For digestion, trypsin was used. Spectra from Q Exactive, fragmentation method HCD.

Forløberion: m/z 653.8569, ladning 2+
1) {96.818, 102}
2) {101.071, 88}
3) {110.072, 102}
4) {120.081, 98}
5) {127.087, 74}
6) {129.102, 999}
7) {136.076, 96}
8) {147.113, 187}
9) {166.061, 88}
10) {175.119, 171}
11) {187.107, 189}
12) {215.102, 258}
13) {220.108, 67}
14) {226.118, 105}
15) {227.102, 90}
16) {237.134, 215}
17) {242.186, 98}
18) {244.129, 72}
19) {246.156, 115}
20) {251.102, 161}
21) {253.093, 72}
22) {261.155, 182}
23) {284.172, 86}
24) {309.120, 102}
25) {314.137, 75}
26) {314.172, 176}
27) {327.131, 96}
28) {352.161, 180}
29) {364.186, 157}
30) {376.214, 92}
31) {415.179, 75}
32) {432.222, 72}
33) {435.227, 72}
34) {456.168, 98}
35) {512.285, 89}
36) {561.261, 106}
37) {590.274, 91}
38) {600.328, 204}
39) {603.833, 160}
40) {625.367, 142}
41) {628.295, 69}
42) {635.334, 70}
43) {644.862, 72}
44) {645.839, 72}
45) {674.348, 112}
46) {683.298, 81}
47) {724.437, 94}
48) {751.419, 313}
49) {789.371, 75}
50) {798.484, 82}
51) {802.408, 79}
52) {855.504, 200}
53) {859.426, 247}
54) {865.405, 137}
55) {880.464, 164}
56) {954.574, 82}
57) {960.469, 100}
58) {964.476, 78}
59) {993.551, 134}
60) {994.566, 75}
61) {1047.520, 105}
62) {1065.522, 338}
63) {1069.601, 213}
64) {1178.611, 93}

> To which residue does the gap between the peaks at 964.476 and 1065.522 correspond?
Gap of 101.046 observed, consistent with residue mass 101.048 for threonine (T).

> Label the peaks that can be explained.
y1	147.113
y2	261.155
y8	865.405
y9	964.476
y10	1065.522
y11	1178.611
b2	242.186
y1-H2O	129.102
y2-NH3	244.129
y10-H2O	1047.520
b6-NH3++	314.172

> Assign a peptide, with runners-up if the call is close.
KITVDSASLMNK - confident

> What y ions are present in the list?
y1, y2, y8, y9, y10 and y11.

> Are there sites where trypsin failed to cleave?
Total missed: 1 (after K1).

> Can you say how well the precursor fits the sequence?
The error is +2.3 ppm, given a calculated m/z of 653.8554.

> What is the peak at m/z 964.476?
For m/z 964.476, the assignment is y9: the last 9 residues (VDSASLMNK), charge 1+.